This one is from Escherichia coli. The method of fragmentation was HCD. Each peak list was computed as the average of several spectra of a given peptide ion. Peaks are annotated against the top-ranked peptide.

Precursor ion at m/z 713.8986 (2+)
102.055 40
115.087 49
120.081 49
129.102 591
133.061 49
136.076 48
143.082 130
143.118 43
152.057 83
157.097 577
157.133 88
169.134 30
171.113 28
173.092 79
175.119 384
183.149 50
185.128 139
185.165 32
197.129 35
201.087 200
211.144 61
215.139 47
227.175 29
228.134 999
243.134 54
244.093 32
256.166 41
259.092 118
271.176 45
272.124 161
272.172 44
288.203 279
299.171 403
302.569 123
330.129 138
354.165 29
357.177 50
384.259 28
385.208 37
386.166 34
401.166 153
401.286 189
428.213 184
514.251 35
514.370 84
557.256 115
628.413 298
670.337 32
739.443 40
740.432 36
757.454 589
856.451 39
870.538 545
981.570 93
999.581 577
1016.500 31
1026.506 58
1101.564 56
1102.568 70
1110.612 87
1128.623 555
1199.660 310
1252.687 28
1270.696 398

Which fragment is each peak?
175.119 (y1 +R); 288.203 (y2 +L); 401.286 (y3 +L); 514.370 (y4 +L); 628.413 (y5 +N); 757.454 (y6 +E); 870.538 (y7 +I); 999.581 (y8 +E); 1128.623 (y9 +E); 1199.660 (y10 +A); 1270.696 (y11 +A); 157.097 (b1 +[Carbamyl]-I); 228.134 (b2 +A); 299.171 (b3 +A); 428.213 (b4 +E); 557.256 (b5 +E); 670.337 (b6 +I); 1026.506 (b9 +ENL); 384.259 (y3-NH3); 739.443 (y6-H2O); 740.432 (y6-NH3); 981.570 (y8-H2O); 1110.612 (y9-H2O); 129.102 (a1); 271.176 (a3); 115.087 (int AA-CO); 143.082 (int AA); 173.092 (int AE-CO); 201.087 (int AE); 215.139 (int EI-CO); 227.175 (int LL); 243.134 (int EI); 244.093 (int EN); 259.092 (int EE); 272.124 (int AAE); 330.129 (int AEE); 357.177 (int IEN); 401.166 (int AAEE); 102.055 (imm. E)

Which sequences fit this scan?
- [Carbamyl]-IAAEEIENLLLR	99%

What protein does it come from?
Enterobactin synthase component E (entE, P10378), residues 442 to 453.

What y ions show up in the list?
y1, y2, y3, y4, y5, y6, y7, y8, y9, y10 and y11.